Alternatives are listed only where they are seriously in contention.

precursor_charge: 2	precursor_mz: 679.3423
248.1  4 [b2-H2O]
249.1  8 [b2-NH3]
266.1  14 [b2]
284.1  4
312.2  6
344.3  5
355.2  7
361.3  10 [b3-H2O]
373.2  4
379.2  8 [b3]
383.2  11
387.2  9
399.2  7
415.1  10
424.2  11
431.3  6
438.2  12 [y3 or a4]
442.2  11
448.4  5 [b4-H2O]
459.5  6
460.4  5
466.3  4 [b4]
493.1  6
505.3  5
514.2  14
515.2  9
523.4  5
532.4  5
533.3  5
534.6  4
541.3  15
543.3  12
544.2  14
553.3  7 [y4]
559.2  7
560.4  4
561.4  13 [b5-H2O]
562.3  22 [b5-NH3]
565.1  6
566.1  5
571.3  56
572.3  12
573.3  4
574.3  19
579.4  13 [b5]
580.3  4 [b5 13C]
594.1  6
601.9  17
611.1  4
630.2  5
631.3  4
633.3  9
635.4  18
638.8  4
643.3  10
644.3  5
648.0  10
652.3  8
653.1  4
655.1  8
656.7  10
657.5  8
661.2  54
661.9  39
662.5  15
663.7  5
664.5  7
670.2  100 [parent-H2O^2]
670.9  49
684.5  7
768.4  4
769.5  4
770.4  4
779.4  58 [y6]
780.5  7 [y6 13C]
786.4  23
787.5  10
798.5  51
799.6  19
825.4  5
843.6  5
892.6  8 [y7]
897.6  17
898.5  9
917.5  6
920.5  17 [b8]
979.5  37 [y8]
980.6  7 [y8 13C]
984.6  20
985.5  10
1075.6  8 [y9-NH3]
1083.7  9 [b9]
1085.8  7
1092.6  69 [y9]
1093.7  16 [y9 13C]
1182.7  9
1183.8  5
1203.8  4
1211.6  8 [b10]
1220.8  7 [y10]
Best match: HQLSLPEDYQK
Certainty: 99%
Also possible: nothing close
Chemical formula: C60H92N16O20
Theoretical neutral mass: 1356.6674 Da
Precursor mass error: +2.0 ppm
Explained intensity: 36%
Bonds covered: 9 of 10
Neutral mass: 1356.670 Da
Residues the ladder does not order: P6-E7

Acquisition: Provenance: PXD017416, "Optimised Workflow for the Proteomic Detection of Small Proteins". The sample was obtained from Bacillus subtilis subsp. subtilis str. 168. Recorded for this sample: strain: 168 trp+; material: cells; extract: trypsin digest; method: LTQ Orbitrap Elite, CID. The digesting enzyme was trypsin. Ion dissociation was performed by CID. The fragment scans are low resolution (about ±0.5 m/z).